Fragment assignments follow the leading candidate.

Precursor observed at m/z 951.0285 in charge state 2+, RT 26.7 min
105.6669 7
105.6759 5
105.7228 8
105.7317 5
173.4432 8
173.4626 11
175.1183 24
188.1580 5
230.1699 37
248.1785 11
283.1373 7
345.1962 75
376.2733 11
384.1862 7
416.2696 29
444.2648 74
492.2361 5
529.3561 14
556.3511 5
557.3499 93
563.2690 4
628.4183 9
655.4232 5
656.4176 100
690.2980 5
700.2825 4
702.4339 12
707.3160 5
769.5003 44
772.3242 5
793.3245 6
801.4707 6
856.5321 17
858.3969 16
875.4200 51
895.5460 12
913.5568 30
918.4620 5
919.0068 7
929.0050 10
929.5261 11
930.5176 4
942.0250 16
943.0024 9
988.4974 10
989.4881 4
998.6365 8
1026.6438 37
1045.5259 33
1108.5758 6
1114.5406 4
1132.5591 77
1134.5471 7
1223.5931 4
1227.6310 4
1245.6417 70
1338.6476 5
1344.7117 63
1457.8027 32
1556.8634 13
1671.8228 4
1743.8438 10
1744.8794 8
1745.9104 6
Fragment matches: y1+ at 175.1183 | y4+ at 492.2361 | y8+ at 875.4200 | y9+ at 988.4974 | y10+ at 1045.5259 | y11+ at 1132.5591 | y12+ at 1245.6417 | y13+ at 1344.7117 | y14+ at 1457.8027 | y15+ at 1556.8634 | b1+ at 345.1962 | b2+ at 444.2648 | b3+ at 557.3499 | b4+ at 656.4176 | b5+ at 769.5003 | b6+ at 856.5321 | b7+ at 913.5568 | b8+ at 1026.6438 | y6-NH3+ at 690.2980 | y8-NH3+ at 858.3969 | y11-H2O+ at 1114.5406 | y12-H2O+ at 1227.6310 | b7-H2O+ at 895.5460 | a2+ at 416.2696 | a3+ at 529.3561 | a4+ at 628.4183 | a8+ at 998.6365 | parent-H2O++ at 942.0250 | PAN internal at 283.1373 | PANT internal at 384.1862 | tag ion at 230.1699
Sequences that fit: {"(tmt)-DVIVISGLPANTSTER": "99%"}
Modifications: a TMT 6/10/11-plex tag on the N-terminus | Molecular formula: C79[13C]4H142N21[15N]O28 | Backbone bonds with an ion: 10 of 15 | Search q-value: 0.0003

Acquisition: The analysed material came from Arabidopsis thaliana. The sample: material: seedling. The protein sample was treated with trypsin for digestion. For these measurements the instrument was Q Exactive and fragmentation was done by HCD.